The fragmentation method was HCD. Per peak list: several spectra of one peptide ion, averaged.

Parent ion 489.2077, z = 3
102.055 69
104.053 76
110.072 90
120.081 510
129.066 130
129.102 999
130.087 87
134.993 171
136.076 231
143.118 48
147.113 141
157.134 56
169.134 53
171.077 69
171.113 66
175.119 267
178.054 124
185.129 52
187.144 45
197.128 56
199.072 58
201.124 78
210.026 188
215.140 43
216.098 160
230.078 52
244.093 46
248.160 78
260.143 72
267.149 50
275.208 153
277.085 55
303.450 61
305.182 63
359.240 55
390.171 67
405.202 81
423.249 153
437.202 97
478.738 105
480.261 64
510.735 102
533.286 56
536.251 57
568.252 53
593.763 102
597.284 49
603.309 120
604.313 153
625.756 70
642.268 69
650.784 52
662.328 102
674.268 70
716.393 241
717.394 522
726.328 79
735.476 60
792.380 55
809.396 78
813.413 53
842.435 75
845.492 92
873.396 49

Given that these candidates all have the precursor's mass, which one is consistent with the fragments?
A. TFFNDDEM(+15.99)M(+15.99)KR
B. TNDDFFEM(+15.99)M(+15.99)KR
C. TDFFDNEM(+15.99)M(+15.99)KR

Option B. In terms of matched b and y ions, the counts are 3 for A, 8 for B and 3 for C.

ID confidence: confident
Peak labels: y1 175.119 | y4 597.284 | y5 726.328 | y6 873.396 | y6++ 437.202 | y7++ 510.735 | y8++ 568.252 | b2 216.098 | y4-CH4SO 533.286 | y5-CH4SO 662.328 | y6-CH4SO 809.396 | y6-CH4SO++ 405.202 | y7-CH4SO++ 478.738 | y8-CH4SO++ 536.251 | y10-NH3++ 674.268 | b2-NH3 199.072 | imm(E) 102.055 | imm(M) 104.053 | imm(F) 120.081